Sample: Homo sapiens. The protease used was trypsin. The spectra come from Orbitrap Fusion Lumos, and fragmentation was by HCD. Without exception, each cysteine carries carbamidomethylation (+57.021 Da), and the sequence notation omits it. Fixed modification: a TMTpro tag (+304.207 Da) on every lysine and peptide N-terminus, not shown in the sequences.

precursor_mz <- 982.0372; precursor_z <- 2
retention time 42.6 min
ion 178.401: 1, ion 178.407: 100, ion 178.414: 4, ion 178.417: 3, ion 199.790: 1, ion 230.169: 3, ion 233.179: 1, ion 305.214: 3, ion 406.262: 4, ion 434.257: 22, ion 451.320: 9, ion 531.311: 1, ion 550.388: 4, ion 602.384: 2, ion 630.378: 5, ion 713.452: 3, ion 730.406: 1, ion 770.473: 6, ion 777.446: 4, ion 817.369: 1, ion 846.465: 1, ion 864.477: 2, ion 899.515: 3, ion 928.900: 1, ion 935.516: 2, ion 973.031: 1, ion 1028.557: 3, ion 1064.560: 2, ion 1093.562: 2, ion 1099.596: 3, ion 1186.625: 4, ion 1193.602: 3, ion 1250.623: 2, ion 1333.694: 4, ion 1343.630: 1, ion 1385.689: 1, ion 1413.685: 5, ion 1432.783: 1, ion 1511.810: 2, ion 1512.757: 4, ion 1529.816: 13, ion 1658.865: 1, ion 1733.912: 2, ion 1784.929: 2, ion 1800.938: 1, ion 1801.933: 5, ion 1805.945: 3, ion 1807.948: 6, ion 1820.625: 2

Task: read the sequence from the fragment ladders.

Since the precursor at m/z 982.0372 has charge 2+, its neutral mass is 1962.060 Da.

y ladder (C-terminus first), start = water + proton (19.018):
y1 451.320: +432.302 = K(+304.21)
y2 550.388: +99.068 = V
y3 713.452: +163.064 = Y
y4 770.473: +57.021 = G
y5 899.515: +129.042 = E
y6 1028.557: +129.042 = E
y7 1099.596: +71.039 = A
y8 1186.625: +87.029 = S
y9 1333.694: +147.069 = F
y11 1529.816: +196.122 = a mass that would fit P + V
What is left from the last y ion to MH+: 433.25 = E with the terminal +304.21

Beginning at a proton (1.007), read the b ions from the N-terminus:
b1 434.257: +433.250 = E with the terminal +304.21
b2 531.311: +97.054 = P
b3 630.378: +99.067 = V
b4 777.446: +147.068 = F
b5 864.477: +87.031 = S
b6 935.516: +71.039 = A
b7 1064.560: +129.044 = E
b8 1193.602: +129.042 = E
b9 1250.623: +57.021 = G
b10 1413.685: +163.062 = Y
b11 1512.757: +99.072 = V
How far from the last b ion to MH+ minus water? 432.30 = K(+304.21)

The peptide matched here is EPVFSAEEGYVK; its mass is calculated as 1962.060 Da.

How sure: almost certain
Fragment matches: 305.214 = cleaved tag; 406.262 = a1; 434.257 = b1; 451.320 = y1; 531.311 = b2; 550.388 = y2; 602.384 = a3; 630.378 = b3; 713.452 = y3; 770.473 = y4; 777.446 = b4; 846.465 = b5-H2O; 864.477 = b5; 899.515 = y5; 935.516 = b6; 973.031 = prec-H2O++; 1028.557 = y6; 1064.560 = b7; 1099.596 = y7; 1186.625 = y8; 1193.602 = b8; 1250.623 = b9; 1333.694 = y9; 1385.689 = a10; 1413.685 = b10; 1511.810 = y11-H2O; 1512.757 = b11; 1529.816 = y11